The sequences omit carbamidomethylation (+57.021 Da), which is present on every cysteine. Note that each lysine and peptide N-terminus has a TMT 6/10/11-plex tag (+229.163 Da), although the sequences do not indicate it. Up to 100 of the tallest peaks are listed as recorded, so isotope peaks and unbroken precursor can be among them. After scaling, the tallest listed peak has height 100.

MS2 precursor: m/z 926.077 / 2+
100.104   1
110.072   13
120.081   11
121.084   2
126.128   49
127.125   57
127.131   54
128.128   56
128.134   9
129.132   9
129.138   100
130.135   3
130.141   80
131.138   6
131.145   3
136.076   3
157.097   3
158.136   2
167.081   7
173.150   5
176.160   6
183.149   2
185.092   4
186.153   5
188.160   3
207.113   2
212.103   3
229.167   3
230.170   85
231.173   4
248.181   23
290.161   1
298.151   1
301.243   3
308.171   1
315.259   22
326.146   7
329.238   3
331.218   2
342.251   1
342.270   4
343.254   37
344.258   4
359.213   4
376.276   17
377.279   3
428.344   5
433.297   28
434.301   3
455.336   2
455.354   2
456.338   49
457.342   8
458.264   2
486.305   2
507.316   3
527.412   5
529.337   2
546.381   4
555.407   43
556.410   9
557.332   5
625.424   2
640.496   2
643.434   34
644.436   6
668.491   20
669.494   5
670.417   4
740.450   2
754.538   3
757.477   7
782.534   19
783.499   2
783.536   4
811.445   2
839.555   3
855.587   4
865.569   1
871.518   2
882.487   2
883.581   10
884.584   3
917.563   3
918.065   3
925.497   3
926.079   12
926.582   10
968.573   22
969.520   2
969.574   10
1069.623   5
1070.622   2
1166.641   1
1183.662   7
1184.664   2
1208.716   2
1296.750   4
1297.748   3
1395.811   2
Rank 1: ILVLNTPNNPLGK (99%)
Formula: C79[13C]8H149N19[15N]2O22 | Calculated monoisotopic mass: 1850.1395 Da | Matched intensity: 86% | Bond coverage: 12 of 12 | Protein match: Kynurenine--oxoglutarate transaminase 1 (Kyat1, Q8BTY1) | Residues: 177-189 | Organism: Mus musculus | Order taken from the database: none
Peak assignments: reporter ion (129.138); intact tag (230.170); reporter ion (130.141); reporter ion (127.125); reporter ion (128.128); reporter ion (127.131); reporter ion (126.128); b2 (456.338); b3 (555.407); b1 (343.254); y4 (643.434); y2 (433.297); y7 (968.573); a1 (315.259); b4 (668.491); b5 (782.534); y1 (376.276); precursor^2 (926.079); precursor^2 iso1 (926.582); b6 (883.581); y7 iso1 (969.574); reporter ion (128.134); reporter ion (129.132); b3 iso1 (556.410); b2 iso1 (457.342); y5 (757.477); y9 (1183.662); internal PNN (326.146); y4 iso1 (644.436); reporter ion (131.138); y8 (1069.623); b4 iso1 (669.494); a3 (527.412); a2 (428.344); b5 iso1 (783.536); intact tag iso1 (231.173); b1 iso1 (344.258); y3 (546.381); a6 (855.587); y10 (1296.750); internal PN (212.103); y10 iso1 (1297.748); y1 iso1 (377.279); y2 iso1 (434.301); precursor-NH3^2 iso1 (918.065); reporter ion (130.135); precursor-NH3^2 (917.563); a5 (754.538); reporter ion (131.145); b6 iso1 (884.584); y9 iso1 (1184.664); y6 (871.518); y11 (1395.811); a4 (640.496); y5-NH3 (740.450); b9 (1208.716); y8 iso1 (1070.622); y4-H2O (625.424); y9-NH3 (1166.641); b6-H2O (865.569)

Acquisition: Species: Mus musculus. Recorded for this sample: strain: C57BL/6J; material: heart left ventricle. Proteins were cut into peptides with trypsin. Mass spectrometer: Q Exactive. Fragmentation method: HCD.